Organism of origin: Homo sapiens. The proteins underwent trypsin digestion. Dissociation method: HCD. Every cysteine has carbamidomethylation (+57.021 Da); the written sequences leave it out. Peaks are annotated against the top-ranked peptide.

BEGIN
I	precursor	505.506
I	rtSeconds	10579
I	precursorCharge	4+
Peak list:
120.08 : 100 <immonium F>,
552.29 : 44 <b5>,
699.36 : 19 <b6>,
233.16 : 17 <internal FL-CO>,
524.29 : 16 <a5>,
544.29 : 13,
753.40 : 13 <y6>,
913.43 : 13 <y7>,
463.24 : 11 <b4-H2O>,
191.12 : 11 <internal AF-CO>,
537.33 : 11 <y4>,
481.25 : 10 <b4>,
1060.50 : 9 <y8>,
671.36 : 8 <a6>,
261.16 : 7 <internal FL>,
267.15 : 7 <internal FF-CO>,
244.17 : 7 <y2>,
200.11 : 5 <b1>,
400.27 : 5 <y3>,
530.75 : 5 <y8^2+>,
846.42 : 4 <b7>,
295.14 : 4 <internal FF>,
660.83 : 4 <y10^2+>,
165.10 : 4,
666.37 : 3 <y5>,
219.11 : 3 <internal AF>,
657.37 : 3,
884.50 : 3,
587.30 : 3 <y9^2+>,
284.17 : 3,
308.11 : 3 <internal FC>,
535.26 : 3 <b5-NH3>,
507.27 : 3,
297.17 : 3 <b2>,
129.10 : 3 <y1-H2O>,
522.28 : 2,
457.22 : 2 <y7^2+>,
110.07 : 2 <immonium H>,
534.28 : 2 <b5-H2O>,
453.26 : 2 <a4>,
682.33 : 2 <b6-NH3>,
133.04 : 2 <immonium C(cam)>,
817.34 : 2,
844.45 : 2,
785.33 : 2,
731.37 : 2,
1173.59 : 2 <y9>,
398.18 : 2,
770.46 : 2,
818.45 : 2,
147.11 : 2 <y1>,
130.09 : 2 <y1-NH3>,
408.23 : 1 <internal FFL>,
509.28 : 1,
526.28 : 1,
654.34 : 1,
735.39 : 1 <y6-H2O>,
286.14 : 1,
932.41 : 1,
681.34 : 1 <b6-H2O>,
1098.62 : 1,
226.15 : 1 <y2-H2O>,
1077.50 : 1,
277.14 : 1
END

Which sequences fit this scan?
  (+43.01)-RPPSAFFLFCSEHRPK: very high

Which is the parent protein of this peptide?
High mobility group protein B2 (HMGB2, P26583), residues 97 to 112.

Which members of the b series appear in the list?
b1, b2, b4, b5, b6 and b7.

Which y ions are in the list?
y1, y2, y3, y4, y5, y6, y7, y8, y9 and y10.

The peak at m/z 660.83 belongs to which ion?
The ion observed at m/z 660.83 is y10^2+. It represents the last 10 residues (FLFCSEHRPK), charge 2+.